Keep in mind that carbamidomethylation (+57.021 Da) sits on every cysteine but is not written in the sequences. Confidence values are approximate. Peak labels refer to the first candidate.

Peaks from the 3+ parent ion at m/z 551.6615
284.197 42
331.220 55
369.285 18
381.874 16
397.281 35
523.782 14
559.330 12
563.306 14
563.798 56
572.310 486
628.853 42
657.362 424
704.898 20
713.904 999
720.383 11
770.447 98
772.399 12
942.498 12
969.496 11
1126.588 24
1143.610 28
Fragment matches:
| m/z | ion |
|---|---|
| 331.220 | y2+ |
| 559.330 | y4+ |
| 523.782 | y9++ |
| 1143.610 | y10+ |
| 572.310 | y10++ |
| 628.853 | y11++ |
| 657.362 | y12++ |
| 713.904 | y13++ |
| 770.447 | y14++ |
| 397.281 | b4+ |
| 772.399 | y6-NH3+ |
| 942.498 | y8-NH3+ |
| 1126.588 | y10-NH3+ |
| 563.306 | y10-H2O++ |
| 563.798 | y10-NH3++ |
| 704.898 | y13-H2O++ |
| 369.285 | a4+ |
| 284.197 | int(IIG) |
Likeliest peptide: IIIGIPSGITEVERR (0.99)
Monoisotopic mass: 1651.9621 Da; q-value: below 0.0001; Organism: Myxococcus xanthus; Neutral mass: 1651.963 Da; Order not fixed by the main ion series: S7-E11, V12-E13

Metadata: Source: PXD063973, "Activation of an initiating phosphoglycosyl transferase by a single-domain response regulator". In terms of species, the sample is from Myxococcus xanthus DK 1622. Recorded for this sample: strain: DK1622 background; material: cells. Proteins were subjected to digestion with trypsin. The spectra come from Orbitrap Exploris 480, and fragmentation was by HCD.